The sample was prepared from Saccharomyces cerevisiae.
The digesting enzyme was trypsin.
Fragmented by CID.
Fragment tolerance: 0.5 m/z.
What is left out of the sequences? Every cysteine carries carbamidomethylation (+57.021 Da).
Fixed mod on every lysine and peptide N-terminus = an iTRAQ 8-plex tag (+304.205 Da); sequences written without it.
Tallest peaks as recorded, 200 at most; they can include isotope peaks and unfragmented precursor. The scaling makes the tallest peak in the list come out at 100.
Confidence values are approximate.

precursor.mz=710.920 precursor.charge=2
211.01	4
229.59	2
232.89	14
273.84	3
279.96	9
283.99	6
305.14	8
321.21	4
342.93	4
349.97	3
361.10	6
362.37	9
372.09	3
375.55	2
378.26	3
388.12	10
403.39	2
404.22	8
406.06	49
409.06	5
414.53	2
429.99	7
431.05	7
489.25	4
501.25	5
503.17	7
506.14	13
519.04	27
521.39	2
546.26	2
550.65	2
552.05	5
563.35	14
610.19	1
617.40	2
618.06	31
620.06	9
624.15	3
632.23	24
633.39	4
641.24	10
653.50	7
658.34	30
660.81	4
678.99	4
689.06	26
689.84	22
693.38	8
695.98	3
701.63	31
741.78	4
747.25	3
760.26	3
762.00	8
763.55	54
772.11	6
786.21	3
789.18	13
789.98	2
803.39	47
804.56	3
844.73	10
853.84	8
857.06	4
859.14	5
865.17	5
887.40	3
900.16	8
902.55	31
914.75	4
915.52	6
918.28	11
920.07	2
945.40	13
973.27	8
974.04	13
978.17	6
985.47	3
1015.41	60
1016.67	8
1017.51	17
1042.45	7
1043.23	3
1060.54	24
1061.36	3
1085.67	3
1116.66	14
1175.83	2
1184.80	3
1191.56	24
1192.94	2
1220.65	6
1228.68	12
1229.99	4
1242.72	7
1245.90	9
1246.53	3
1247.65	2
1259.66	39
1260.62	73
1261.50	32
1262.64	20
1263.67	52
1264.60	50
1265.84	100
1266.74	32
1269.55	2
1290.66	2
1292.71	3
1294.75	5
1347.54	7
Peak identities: 361.10 -> y2, 378.26 -> a1, 406.06 -> b1, 501.25 -> b2-H2O, 519.04 -> b2, 632.23 -> b3, 633.39 -> b3 iso1, 641.24 -> y5-NH3, 658.34 -> y5, 701.63 -> parent-H2O++, 763.55 -> b4, 789.18 -> y6, 789.98 -> y6 iso1, 902.55 -> y7, 945.40 -> a6, 973.27 -> b6, 1015.41 -> y8, 1042.45 -> b7-H2O, 1060.54 -> b7, 1061.36 -> b7 iso1, 1228.68 -> b8-H2O, 1246.53 -> b8, 1247.65 -> b8 iso1
Peptide call: TIIMPISWR, probability 99%
Mods: only the fixed ones; Chemical formula: C59[13C]7H109N16[15N]O15S; Calculated mass: 1419.8215 Da; Intensity explained: 30%; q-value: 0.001; Source protein: Adaptin medium chain homolog APM2 (APM2, P38700); Residues: 253-261; Organism: Saccharomyces cerevisiae; Residues the ladder does not order: P5-I6